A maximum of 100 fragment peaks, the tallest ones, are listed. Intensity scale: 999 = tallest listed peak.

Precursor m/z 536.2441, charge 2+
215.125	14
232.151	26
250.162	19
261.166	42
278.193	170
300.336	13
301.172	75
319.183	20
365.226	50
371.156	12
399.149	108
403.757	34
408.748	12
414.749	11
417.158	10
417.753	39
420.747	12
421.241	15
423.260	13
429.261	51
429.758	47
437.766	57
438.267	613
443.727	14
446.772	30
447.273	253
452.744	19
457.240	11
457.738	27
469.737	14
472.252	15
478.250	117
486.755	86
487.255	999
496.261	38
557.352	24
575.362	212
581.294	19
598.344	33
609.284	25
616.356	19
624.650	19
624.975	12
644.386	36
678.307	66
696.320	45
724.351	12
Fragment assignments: y2+ +PR[Label:13C(6)] at 278.193, y3+ +S at 365.226, y5+ +PL at 575.362, y7++ +R[Label:13C(6)]S[Phospho] at 452.744, y2-NH3+ at 261.166, y5-H2O+ at 557.352, y6-H3PO4+ at 644.386, y6-H2O+ at 724.351, y7-H3PO4++ at 403.757, b2-H3PO4+ at 232.151, b3-H3PO4+ at 399.149, b5-H3PO4+ at 609.284, b6-H3PO4+ at 696.320, parent-H3PO4++ at 487.255
Candidate: S[Phospho]R[Label:13C(6)]S[Phospho]PLSPR[Label:13C(6)]
Certainty: high
Modified residues: phosphorylation on S1, a heavy SILAC label on R2, phosphorylation on S3 and a heavy SILAC label on R8 | Monoisotopic mass: 1070.4714 Da | Precursor error: +2.1 ppm | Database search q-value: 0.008 | Protein: Non-structural maintenance of chromosomes element 4 homolog A (NSMCE4A, Q9NXX6) | Taxon: Homo sapiens | Precursor neutral mass: 1070.474 Da | Order not shown by the fragments: R2-S3, P4-L5, P7-R8

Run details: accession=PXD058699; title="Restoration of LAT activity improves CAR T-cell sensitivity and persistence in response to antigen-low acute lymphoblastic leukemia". The sample was taken from Homo sapiens. Sample details: strain: Jurkat (CD22BBz CAR clone) co-incubated with NALM6; material: cells; time: 15 min co-incubation; extract: phosphopeptides (TiO2 and Fe-NTA enrichment); fraction: high pH fraction 11. Enzymatic digestion was performed using trypsin. Precursors were fragmented using HCD; instrument: Q Exactive HF-X.